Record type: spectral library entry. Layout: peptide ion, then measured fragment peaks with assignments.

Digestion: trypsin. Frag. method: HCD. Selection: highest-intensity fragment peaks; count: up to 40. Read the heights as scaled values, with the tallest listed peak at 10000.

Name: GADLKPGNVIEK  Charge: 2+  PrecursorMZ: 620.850
  MZ = 110.072; abundance = 3019
  MZ = 120.081; abundance = 978
  MZ = 129.067; abundance = 1631; ion = b_2+
  MZ = 129.103; abundance = 10000; ion = y_1-H2O+
  MZ = 130.087; abundance = 1738; ion = y_1-NH3+
  MZ = 136.076; abundance = 1439
  MZ = 147.114; abundance = 2835; ion = y_1+
  MZ = 158.093; abundance = 729
  MZ = 175.120; abundance = 4927
  MZ = 201.125; abundance = 784
  MZ = 212.104; abundance = 1999
  MZ = 240.099; abundance = 703
  MZ = 240.135; abundance = 894
  MZ = 244.094; abundance = 3530; ion = b_3+
  MZ = 258.145; abundance = 1453; ion = y_2-H2O+
  MZ = 276.158; abundance = 1137; ion = y_2+
  MZ = 311.173; abundance = 1273; ion = b_7-H2O++
  MZ = 319.176; abundance = 694
  MZ = 329.186; abundance = 1037
  MZ = 368.191; abundance = 1308; ion = b_8-H2O++
  MZ = 375.237; abundance = 2988
  MZ = 416.262; abundance = 718
  MZ = 417.265; abundance = 1056
  MZ = 529.313; abundance = 816
  MZ = 553.327; abundance = 708
  MZ = 562.260; abundance = 682
  MZ = 595.395; abundance = 1232
  MZ = 601.298; abundance = 1175
  MZ = 602.286; abundance = 1026
  MZ = 661.329; abundance = 1745
  MZ = 702.361; abundance = 861
  MZ = 753.393; abundance = 692; ion = b_8+
  MZ = 756.428; abundance = 5363; ion = y_7+
  MZ = 760.398; abundance = 2266
  MZ = 791.523; abundance = 1130
  MZ = 852.465; abundance = 835; ion = b_9+
  MZ = 859.471; abundance = 1138
  MZ = 884.527; abundance = 915; ion = y_8+
  MZ = 973.511; abundance = 833
  MZ = 980.532; abundance = 801
Conf.: firm, 99%

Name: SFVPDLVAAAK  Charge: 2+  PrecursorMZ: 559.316
  MZ = 110.072; abundance = 2214
  MZ = 120.081; abundance = 7192; ion = immonium F
  MZ = 129.103; abundance = 2333; ion = y_1-H2O+
  MZ = 130.070; abundance = 1250
  MZ = 130.087; abundance = 1356; ion = y_1-NH3+
  MZ = 136.076; abundance = 999
  MZ = 147.114; abundance = 1926; ion = y_1+
  MZ = 171.113; abundance = 921; ion = internal VA
  MZ = 175.091; abundance = 3213
  MZ = 175.120; abundance = 2202
  MZ = 185.165; abundance = 1420
  MZ = 201.125; abundance = 1418; ion = y_2-NH3+
  MZ = 203.085; abundance = 1499
  MZ = 207.114; abundance = 10000; ion = a_2+
  MZ = 213.089; abundance = 1476; ion = internal PD
  MZ = 233.166; abundance = 2280
  MZ = 235.109; abundance = 7544; ion = b_2+
  MZ = 272.173; abundance = 1848
  MZ = 289.189; abundance = 944; ion = y_3+
  MZ = 326.173; abundance = 1915; ion = internal PDL
  MZ = 345.227; abundance = 1215
  MZ = 360.226; abundance = 1497; ion = y_4+
  MZ = 392.734; abundance = 2241; ion = y_8++
  MZ = 425.241; abundance = 927; ion = internal VPDL
  MZ = 458.310; abundance = 2300
  MZ = 459.305; abundance = 1068
  MZ = 484.181; abundance = 1031
  MZ = 496.275; abundance = 956
  MZ = 567.317; abundance = 1229; ion = internal PDLVAA
  MZ = 572.380; abundance = 1129; ion = y_6+
  MZ = 614.401; abundance = 2617
  MZ = 685.440; abundance = 2028
  MZ = 687.411; abundance = 1299; ion = y_7+
  MZ = 702.448; abundance = 1006
  MZ = 744.334; abundance = 1469
  MZ = 784.462; abundance = 4775; ion = y_8+
  MZ = 817.476; abundance = 1161
  MZ = 857.415; abundance = 1240
  MZ = 918.523; abundance = 1830
  MZ = 989.559; abundance = 1180
Conf.: firm, 99%

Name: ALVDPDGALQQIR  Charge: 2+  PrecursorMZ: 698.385
  MZ = 110.071; abundance = 297
  MZ = 120.081; abundance = 444
  MZ = 129.103; abundance = 320
  MZ = 136.076; abundance = 601
  MZ = 147.114; abundance = 250
  MZ = 157.134; abundance = 4268; ion = a_2+
  MZ = 173.130; abundance = 289
  MZ = 175.120; abundance = 1145; ion = y_1+
  MZ = 183.150; abundance = 674
  MZ = 185.093; abundance = 527; ion = internal DP-CO
  MZ = 185.129; abundance = 4751; ion = b_2+
  MZ = 185.165; abundance = 258
  MZ = 201.124; abundance = 242
  MZ = 211.145; abundance = 375
  MZ = 213.087; abundance = 716; ion = internal DP
  MZ = 215.104; abundance = 361; ion = internal VD
  MZ = 215.140; abundance = 256
  MZ = 239.175; abundance = 304
  MZ = 270.109; abundance = 332; ion = internal PDG
  MZ = 284.199; abundance = 458; ion = b_3+
  MZ = 288.204; abundance = 337; ion = y_2+
  MZ = 300.156; abundance = 367
  MZ = 328.188; abundance = 230; ion = internal LVD
  MZ = 341.147; abundance = 270; ion = internal PDGA
  MZ = 399.227; abundance = 352; ion = b_4+
  MZ = 416.263; abundance = 393; ion = y_3+
  MZ = 456.173; abundance = 252
  MZ = 499.277; abundance = 1633; ion = y_9++
  MZ = 544.323; abundance = 983; ion = y_4+
  MZ = 657.407; abundance = 964; ion = y_5+
  MZ = 700.437; abundance = 10000
  MZ = 728.442; abundance = 343; ion = y_6+
  MZ = 785.466; abundance = 2827; ion = y_7+
  MZ = 900.490; abundance = 1184; ion = y_8+
  MZ = 980.521; abundance = 318
  MZ = 997.546; abundance = 6504; ion = y_9+
  MZ = 1112.576; abundance = 1810; ion = y_10+
  MZ = 1182.483; abundance = 276
  MZ = 1211.644; abundance = 632; ion = y_11+
  MZ = 1212.632; abundance = 387
Conf.: firm, 99%

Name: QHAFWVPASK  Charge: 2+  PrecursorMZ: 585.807
  MZ = 110.072; abundance = 2507; ion = immonium H
  MZ = 120.081; abundance = 667; ion = immonium F
  MZ = 129.103; abundance = 3284; ion = y_1-H2O+
  MZ = 130.087; abundance = 1781; ion = y_1-NH3+
  MZ = 136.077; abundance = 670
  MZ = 147.114; abundance = 3125; ion = y_1+
  MZ = 159.092; abundance = 1048; ion = immonium W
  MZ = 169.098; abundance = 835; ion = internal PA
  MZ = 216.136; abundance = 1152; ion = y_2-H2O+
  MZ = 220.121; abundance = 1689
  MZ = 221.104; abundance = 2561
  MZ = 234.146; abundance = 3496; ion = y_2+
  MZ = 248.115; abundance = 1942; ion = b_2-H2O+
  MZ = 249.099; abundance = 5376; ion = b_2-NH3+
  MZ = 256.131; abundance = 1605; ion = internal PAS
  MZ = 266.125; abundance = 1125; ion = b_2+
  MZ = 305.184; abundance = 753; ion = y_3+
  MZ = 319.153; abundance = 547; ion = b_3-H2O+
  MZ = 320.136; abundance = 2465; ion = b_3-NH3+
  MZ = 337.163; abundance = 847; ion = b_3+
  MZ = 363.188; abundance = 1096
  MZ = 384.225; abundance = 780; ion = y_4-H2O+
  MZ = 402.237; abundance = 10000; ion = y_4+
  MZ = 405.193; abundance = 1293; ion = internal AFW
  MZ = 439.213; abundance = 914
  MZ = 466.223; abundance = 507; ion = b_4-H2O+
  MZ = 467.206; abundance = 1819; ion = b_4-NH3+
  MZ = 501.304; abundance = 998; ion = y_5+
  MZ = 515.238; abundance = 1107
  MZ = 576.803; abundance = 709; ion = precursor-H2O++
  MZ = 608.314; abundance = 507
  MZ = 625.291; abundance = 645
  MZ = 652.302; abundance = 1008; ion = b_5-H2O+
  MZ = 653.292; abundance = 1215; ion = b_5-NH3+
  MZ = 687.380; abundance = 617; ion = y_6+
  MZ = 751.369; abundance = 1494; ion = b_6-H2O+
  MZ = 752.362; abundance = 1270; ion = b_6-NH3+
  MZ = 834.446; abundance = 797; ion = y_7+
  MZ = 835.462; abundance = 504
  MZ = 905.494; abundance = 895; ion = y_8+
Conf.: firm, 99%